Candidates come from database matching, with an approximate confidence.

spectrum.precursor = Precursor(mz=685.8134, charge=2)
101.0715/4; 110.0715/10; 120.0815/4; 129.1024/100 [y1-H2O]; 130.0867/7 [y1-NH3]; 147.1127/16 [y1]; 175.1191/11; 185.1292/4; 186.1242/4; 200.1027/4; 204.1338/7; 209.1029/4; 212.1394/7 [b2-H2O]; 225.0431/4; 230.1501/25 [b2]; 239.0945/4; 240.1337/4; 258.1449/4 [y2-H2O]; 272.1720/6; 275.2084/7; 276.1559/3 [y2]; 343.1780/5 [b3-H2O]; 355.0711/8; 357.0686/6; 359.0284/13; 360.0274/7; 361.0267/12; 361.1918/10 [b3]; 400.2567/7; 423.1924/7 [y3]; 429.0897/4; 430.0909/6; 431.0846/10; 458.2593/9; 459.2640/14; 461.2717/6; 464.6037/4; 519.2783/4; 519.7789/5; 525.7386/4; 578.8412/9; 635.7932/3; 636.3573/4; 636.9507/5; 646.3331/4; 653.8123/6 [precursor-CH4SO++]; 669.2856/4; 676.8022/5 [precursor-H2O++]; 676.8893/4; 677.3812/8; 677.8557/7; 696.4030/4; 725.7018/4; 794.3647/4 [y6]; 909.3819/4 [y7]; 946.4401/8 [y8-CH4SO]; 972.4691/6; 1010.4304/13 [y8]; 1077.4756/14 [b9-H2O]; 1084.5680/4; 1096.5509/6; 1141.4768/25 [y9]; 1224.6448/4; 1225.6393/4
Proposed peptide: TKMTDEEIM[+15.9949]EK (almost certain)
Mods: oxidation on M9
Elemental formula: C55H95N13O23S2
Theoretical neutral mass: 1369.6105 Da
Matched intensity: 49%
Backbone bonds with an ion: 7 of 10
Protein's organism: Homo sapiens
Precursor neutral mass: 1369.612 Da

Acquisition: Species listed for the study: Homo sapiens and Mus musculus. Digestion: trypsin. Instrument = Q Exactive.